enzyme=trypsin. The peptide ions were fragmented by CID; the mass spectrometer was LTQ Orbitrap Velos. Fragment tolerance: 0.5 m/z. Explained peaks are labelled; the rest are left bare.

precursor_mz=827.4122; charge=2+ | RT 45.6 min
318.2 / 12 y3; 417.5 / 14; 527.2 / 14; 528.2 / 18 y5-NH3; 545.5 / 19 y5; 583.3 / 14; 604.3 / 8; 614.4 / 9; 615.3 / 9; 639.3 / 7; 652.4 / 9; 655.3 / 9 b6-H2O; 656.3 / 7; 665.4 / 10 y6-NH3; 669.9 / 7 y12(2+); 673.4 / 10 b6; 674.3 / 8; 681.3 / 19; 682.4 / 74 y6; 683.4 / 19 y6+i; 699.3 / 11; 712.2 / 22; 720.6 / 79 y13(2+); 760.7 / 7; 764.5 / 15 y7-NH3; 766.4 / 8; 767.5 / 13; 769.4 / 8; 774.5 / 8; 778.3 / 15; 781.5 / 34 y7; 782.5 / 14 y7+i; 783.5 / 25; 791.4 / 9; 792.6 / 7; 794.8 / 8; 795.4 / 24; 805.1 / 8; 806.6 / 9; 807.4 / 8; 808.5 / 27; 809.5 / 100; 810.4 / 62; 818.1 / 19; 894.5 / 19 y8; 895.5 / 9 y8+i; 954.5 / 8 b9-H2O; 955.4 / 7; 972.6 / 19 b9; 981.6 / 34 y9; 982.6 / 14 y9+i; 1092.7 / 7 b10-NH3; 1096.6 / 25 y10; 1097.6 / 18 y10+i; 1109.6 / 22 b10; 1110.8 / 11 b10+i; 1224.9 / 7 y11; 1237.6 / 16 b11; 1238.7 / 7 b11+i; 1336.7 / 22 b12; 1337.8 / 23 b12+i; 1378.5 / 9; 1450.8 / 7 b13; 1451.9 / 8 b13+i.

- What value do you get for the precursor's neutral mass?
  The expression (m/z − 1.00728) × 2 evaluates to 1652.810 Da.

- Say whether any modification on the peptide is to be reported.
  No, there is none to report.

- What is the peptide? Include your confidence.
    VDTNQDSLVHQVNGK (confident, 99%)

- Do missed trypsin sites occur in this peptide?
  No.

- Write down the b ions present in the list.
  b6, b9, b10, b11, b12 and b13.